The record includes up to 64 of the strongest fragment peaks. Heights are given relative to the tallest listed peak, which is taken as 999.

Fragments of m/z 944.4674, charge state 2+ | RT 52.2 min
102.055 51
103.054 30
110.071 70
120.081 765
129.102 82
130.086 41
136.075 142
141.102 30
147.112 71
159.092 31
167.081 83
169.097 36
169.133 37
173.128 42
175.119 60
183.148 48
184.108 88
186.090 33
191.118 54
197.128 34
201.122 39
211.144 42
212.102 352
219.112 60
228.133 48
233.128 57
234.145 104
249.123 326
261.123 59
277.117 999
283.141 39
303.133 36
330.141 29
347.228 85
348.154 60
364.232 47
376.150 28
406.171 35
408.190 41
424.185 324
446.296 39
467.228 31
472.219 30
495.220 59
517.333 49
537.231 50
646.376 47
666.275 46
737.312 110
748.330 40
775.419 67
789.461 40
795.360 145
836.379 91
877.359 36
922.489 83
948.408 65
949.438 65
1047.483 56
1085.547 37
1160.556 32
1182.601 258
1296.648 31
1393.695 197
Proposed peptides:
1. FEFAPNPYFEEAVLSK (confidence 90%)
Mods: none
Formula: C91H126N18O26
Calculated mass: 1886.9091 Da
Share of listed intensity explained: 81%
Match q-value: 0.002
Precursor neutral mass: 1886.920 Da
Order not shown by the fragments: F1-E2
Fragment ions:
E immonium 102.055
F immonium 120.081
y1-H2O 129.102
y1-NH3 130.086
Y immonium 136.075
internal AP-CO 141.102
y1 147.112
internal AP 169.097
internal LS-CO 173.128
internal PN-CO 184.108
internal FA-CO 191.118
internal LS 201.122
internal PN 212.102
internal FA 219.112
internal PY-CO 233.128
y2 234.145
a2 249.123
internal PY 261.123
b2 277.117
internal APN 283.141
y3 347.228
internal EFA 348.154
b3-H2O 406.171
internal PYF 408.190
b3 424.185
y4 446.296
a4 467.228
internal PNPY 472.219
b4 495.220
y5 517.333
internal PYFE 537.231
y6 646.376
internal PYFEE 666.275
internal PYFEEA 737.312
internal PNPYFE 748.330
y7 775.419
y8 922.489
y9 1085.547
y10 1182.601
y11 1296.648
y12 1393.695

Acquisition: The sample derives from Prorocentrum donghaiense. Enzyme: trypsin. The instrument in this experiment was Q Exactive HF; ions were fragmented by HCD.